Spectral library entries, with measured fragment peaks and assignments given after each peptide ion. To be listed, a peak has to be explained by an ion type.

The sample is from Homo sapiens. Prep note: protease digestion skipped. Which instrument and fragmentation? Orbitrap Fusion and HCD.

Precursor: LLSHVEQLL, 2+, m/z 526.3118
84.044 9 <immonium E-18>
86.096 100 <immonium L/I>
101.071 6 <immonium Q>
102.055 2 <immonium E>
110.071 13 <immonium H>
132.102 31 <y1>
173.129 2 <int. LS-28>
197.104 4 <int. SH-28>
199.181 10 <a2>
201.124 1 <int. LS>
207.088 1 <int. SH-18>
209.140 3 <int. HV-28>
225.099 10 <int. SH>
227.176 5 <b2>
229.119 1 <int. VE>
237.135 4 <int. HV>
240.098 1 <int. EQ-18>
245.186 13 <y2>
258.109 1 <int. EQ>
306.157 1 <int. SHV-18>
320.172 2 <int. LSH-18>
324.167 8 <int. SHV>
338.183 4 <int. LSH>
348.167 3 <int. HVE-18>
355.235 1 <y3-18>
357.178 2 <int. VEQ>
366.178 3 <int. HVE>
373.245 1 <y3>
404.222 12 <b7^2+>
423.272 5 <a4>
433.256 3 <b4-18>
437.252 4 <int. LSHV>
451.267 8 <b4>
451.759 2 <b8-18^2+>
452.254 3 <b8-17^2+>
453.210 5 <int. SHVE>
460.765 29 <b8^2+>
494.236 2 <int. HVEQ>
517.306 4 <p-18^2+>
517.801 6 <p-17^2+>
522.341 6 <a5>
550.336 11 <b5>
651.383 1 <a6>
661.368 2 <b6-18>
679.378 14 <b6>
779.441 3 <a7>
789.426 3 <b7-18>
790.414 3 <b7-17>
807.436 54 <b7>
825.447 4 <y7>
892.526 2 <a8>
902.509 1 <b8-18>
903.496 3 <b8-17>
920.520 28 <b8>
938.532 1 <y8>
Confidence: secure, 99%

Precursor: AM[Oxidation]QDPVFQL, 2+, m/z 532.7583
84.044 20 <immonium Q-17>
86.096 40 <immonium L/I>
101.071 20 <immonium Q>
120.081 100 <immonium F>
132.102 19 <y1>
155.081 2 <b2-64>
169.133 12 <int. PV-28>
197.128 18 <int. PV>
219.080 16 <b2>
242.150 27 <y2-18>
243.134 17 <y2-17>
244.093 5 <int. QD>
260.160 26 <y2>
276.101 4 <int. M[Oxidation]Q>
276.134 35 <int. FQ>
312.155 2 <int. DPV>
344.196 2 <int. PVF>
347.138 7 <b3>
390.202 13 <y3-17>
391.128 6 <int. M[Oxidation]QD>
398.167 5 <b4-64>
407.229 17 <y3>
440.213 2 <int. QDPV>
444.154 3 <b4-18>
445.138 3 <b4-17>
462.165 32 <b4>
472.255 4 <int. PVFQ>
523.755 3 <p-18^2+>
559.218 12 <b5>
594.290 4 <b6-64>
603.349 10 <y5>
630.291 5 <a6>
641.263 2 <b6-17>
658.286 86 <b6>
741.355 3 <b7-64>
805.353 46 <b7>
933.411 18 <b8>
Confidence: secure, 99%

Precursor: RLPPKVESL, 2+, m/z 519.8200
84.044 32 <immonium E-18>
84.080 65 <immonium K-17>
86.096 91 <immonium L/I>
102.055 19 <immonium E>
112.087 17 <immonium R-17>
132.102 33 <y1>
201.123 30 <y2-18>
219.134 35 <y2>
242.198 23 <a2>
253.165 9 <b2-17>
270.193 100 <b2>
296.700 7 <b5^2+>
323.208 20 <int. PPK>
330.167 12 <y3-18>
337.230 34 <b6-18^2+>
346.235 20 <b6^2+>
367.246 12 <b3>
410.756 35 <b7^2+>
445.266 14 <b8-18^2+>
454.273 29 <b8^2+>
464.299 14 <b4>
510.811 12 <p-18^2+>
511.314 15 <p-18^2+ iso1>
575.371 8 <b5-17>
592.395 81 <b5>
663.468 35 <a6>
691.463 36 <b6>
769.448 20 <y7>
792.507 14 <a7>
820.504 19 <b7>
Confidence: secure, 99%

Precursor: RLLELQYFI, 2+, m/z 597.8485
86.096 25 <immonium L/I>
101.070 5 <immonium Q>
120.080 77 <immonium F>
132.101 12 <y1>
136.075 48 <immonium Y>
199.180 4 <int. LL-28>
227.175 5 <int. LL>
242.150 3 <int. LQ>
253.166 4 <b2-17>
279.170 29 <y2>
283.144 8 <int. YF-28>
311.139 6 <int. YF>
383.275 6 <b3>
442.233 9 <y3>
458.766 23 <b7^2+>
495.292 6 <b4-17>
512.319 33 <b4>
532.300 35 <b8^2+>
570.292 4 <y4>
588.845 5 <p-18^2+>
625.403 25 <b5>
683.382 3 <y5>
725.466 18 <a6>
736.434 5 <b6-17>
753.461 76 <b6>
888.530 43 <a7>
899.499 4 <b7-17>
916.525 100 <b7>
1035.599 8 <a8>
1063.593 26 <b8>
Confidence: secure, 99%